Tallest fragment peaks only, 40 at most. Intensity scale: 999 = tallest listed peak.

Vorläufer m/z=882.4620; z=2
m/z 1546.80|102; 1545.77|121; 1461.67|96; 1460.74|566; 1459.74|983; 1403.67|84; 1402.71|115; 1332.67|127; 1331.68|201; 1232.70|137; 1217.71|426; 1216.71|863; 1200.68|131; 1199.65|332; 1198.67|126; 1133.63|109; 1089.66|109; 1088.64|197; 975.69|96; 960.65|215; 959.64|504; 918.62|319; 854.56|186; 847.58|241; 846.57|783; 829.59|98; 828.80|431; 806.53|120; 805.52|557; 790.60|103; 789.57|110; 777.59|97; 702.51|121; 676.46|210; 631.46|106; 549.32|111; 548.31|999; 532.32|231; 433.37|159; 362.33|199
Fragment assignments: 362.33 b(1); 433.37 b(2); 532.32 y(5); 548.31 b(3); 549.32 b(3) 13C; 631.46 y(6); 676.46 b(4); 702.51 y(7); 789.57 y(8); 805.52 b(5); 806.53 b(5) 13C; 846.57 y(9); 847.58 y(9) 13C; 918.62 b(6); 959.64 y(10); 960.65 y(10) 13C; 975.69 b(7); 1088.64 y(11); 1089.66 y(11) 13C; 1133.63 b(9); 1198.67 y(12)-H2O; 1199.65 y(12)-NH3; 1200.68 y(12)-NH3 13C; 1216.71 y(12); 1217.71 y(12) 13C; 1232.70 b(10); 1331.68 y(13); 1332.67 y(13) 13C; 1402.71 y(14); 1403.67 y(14) 13C
Match: (itraq8)-GADQEIGSAVSAAQR [very high, 99%]
Modified residues: an iTRAQ 8-plex tag on the N-terminus | Formula: C65[13C]7H122N23[15N]O27 | Theoretical neutral mass: 1762.9116 Da | Explained intensity: 74% | Cleavages seen: 10 of 14 | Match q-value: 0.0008 | Observed mass: 1762.909 Da | Residues whose order the peaks leave open: S11-R15

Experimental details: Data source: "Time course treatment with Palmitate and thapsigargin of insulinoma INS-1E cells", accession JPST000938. Material from Rattus rattus was analysed. Digestion of the proteins employed trypsin. Instrument and fragmentation method: LTQ Orbitrap Velos, CID. The fragment scans are low resolution (about ±0.5 m/z).